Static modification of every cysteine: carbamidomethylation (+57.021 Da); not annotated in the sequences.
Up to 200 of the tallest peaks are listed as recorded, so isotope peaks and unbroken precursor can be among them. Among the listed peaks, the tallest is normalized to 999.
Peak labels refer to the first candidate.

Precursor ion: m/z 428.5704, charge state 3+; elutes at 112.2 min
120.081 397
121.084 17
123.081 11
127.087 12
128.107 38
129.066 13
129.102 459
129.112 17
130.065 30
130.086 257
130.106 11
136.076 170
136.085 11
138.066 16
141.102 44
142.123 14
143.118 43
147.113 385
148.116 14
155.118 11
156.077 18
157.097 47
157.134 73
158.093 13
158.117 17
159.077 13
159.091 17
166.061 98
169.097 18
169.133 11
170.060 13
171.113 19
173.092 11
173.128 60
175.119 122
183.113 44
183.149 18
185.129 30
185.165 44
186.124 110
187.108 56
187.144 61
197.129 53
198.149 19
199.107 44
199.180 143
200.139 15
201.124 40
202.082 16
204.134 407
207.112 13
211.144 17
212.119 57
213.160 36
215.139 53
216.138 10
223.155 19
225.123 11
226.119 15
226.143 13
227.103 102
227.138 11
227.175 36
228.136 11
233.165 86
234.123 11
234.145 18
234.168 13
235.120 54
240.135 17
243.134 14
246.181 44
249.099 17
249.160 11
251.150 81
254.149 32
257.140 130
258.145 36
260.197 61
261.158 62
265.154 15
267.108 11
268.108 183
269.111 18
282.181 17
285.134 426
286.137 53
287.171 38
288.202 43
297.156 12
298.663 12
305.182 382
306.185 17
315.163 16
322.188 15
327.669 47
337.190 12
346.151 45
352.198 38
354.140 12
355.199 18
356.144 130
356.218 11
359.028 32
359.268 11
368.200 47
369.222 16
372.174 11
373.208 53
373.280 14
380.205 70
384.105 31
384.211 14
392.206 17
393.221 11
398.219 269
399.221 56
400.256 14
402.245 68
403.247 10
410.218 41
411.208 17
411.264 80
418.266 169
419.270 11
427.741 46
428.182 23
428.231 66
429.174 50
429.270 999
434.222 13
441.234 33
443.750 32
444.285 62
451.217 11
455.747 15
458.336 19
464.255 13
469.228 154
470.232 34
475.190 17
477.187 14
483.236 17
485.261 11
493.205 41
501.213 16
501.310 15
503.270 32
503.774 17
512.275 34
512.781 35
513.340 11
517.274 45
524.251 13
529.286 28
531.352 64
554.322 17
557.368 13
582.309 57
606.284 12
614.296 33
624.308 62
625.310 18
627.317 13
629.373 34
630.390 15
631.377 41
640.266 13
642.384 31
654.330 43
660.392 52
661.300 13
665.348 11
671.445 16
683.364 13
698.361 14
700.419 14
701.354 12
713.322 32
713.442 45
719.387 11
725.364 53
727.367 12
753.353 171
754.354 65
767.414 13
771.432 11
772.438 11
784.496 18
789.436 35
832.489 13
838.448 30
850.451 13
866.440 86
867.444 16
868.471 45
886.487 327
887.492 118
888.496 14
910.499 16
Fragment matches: F immonium (120.081) | F immonium isotope (121.084) | y1-H2O (129.102) | y1-NH3 (130.086) | y1 (147.113) | y1 isotope (148.116) | int. TG (159.077) | y2-H2O (186.124) | y2-NH3 (187.108) | int. IT-CO (187.144) | int. IT-H2O (197.129) | int. PE-CO (199.107) | int. LI-CO (199.180) | y4-NH3^2+ (201.124) | y2 (204.134) | int. IT (215.139) | int. PE (227.103) | int. LI (227.175) | a2 (233.165) | a2 isotope (234.168) | int. HP (235.120) | int. Q(deam)L (243.134) | int. FH-CO (257.140) | int. FH-CO isotope (258.145) | b2 (261.158) | int. FH (285.134) | int. FH isotope (286.137) | y3-H2O (287.171) | y3 (305.182) | y3 isotope (306.185) | y6-NH3^2+ (322.188) | int. PEQ(deam) (356.144) | int. Q(deam)LI (356.218) | int. EQ(deam)L (372.174) | b3-H2O (380.205) | b3 (398.219) | b3 isotope (399.221) | y4-H2O (400.256) | y4 (418.266) | y4 isotope (419.270) | y8^2+ (443.750) | int. PEQ(deam)L (469.228) | int. PEQ(deam)L isotope (470.232) | int. EQ(deam)LI (485.261) | int. HPEQ(deam) (493.205) | y9-H2O^2+ (503.270) | y9-H2O^2+ isotope (503.774) | y9^2+ (512.275) | y9^2+ isotope (512.781) | y5-H2O (513.340) | y5 (531.352) | int. PEQ(deam)LI (582.309) | b5 (624.308) | b5 isotope (625.310) | y6-H2O (642.384) | y6 (660.392) | int. PEQ(deam)LIT (683.364) | a6 (725.364) | b6 (753.353) | b6 isotope (754.354) | y7-H2O (771.432) | y7-H2O isotope (772.438) | y7 (789.436) | a7 (838.448) | b7 (866.440) | b7 isotope (867.444) | y8-H2O (868.471) | y8 (886.487) | y8 isotope (887.492) | y8 2nd isotope (888.496)
First choice: LFHPEQ(deam)LITGK
Estimated probability: 70%
Also possible: IFHPEQ(deam)LITGK - 30%
I/L variants: identical fragment masses.
Neutral mass: 1282.689 Da

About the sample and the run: Derived from Homo sapiens. The sample: run type: fraction series; strain: HEK293; material: cells; dose: 250 µg peptide; fraction: 06. The method of fragmentation was HCD.